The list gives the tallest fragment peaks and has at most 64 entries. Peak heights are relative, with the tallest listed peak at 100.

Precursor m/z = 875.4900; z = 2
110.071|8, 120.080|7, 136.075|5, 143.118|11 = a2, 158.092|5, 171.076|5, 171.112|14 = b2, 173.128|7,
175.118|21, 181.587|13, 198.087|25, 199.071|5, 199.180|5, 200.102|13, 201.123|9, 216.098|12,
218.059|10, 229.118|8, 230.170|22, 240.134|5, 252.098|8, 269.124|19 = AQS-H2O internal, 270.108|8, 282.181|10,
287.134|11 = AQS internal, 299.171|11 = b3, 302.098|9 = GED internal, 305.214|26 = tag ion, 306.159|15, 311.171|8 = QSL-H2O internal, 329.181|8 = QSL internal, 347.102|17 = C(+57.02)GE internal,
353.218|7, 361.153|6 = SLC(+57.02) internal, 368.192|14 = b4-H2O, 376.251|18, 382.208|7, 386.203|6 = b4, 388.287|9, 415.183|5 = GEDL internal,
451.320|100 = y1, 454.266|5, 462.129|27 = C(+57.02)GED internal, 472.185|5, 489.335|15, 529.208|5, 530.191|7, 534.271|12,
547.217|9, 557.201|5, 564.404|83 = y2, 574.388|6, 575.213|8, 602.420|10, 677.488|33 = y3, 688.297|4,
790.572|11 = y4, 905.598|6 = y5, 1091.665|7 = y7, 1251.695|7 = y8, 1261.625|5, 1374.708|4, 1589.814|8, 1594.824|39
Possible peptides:
1) VAQSLC(+57.02)GEDLIIK(+304.21) (near certain, 99%)
Calculated monoisotopic mass: 1748.9667 Da
Mass error: -0.7 ppm
Matched intensity: 51%
Bond coverage: 10 of 12
Protein: TAR DNA-binding protein 43 (Tardbp, Q921F2)
Position in protein: 239-251
Species: Mus musculus
Measured neutral mass: 1748.965 Da
Order not shown by the fragments: V1-A2, G7-E8

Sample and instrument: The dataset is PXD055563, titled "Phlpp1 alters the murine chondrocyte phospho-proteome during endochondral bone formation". The analysed material came from Mus musculus. Proteins were cut into peptides with trypsin. Data acquired on Orbitrap Fusion Lumos.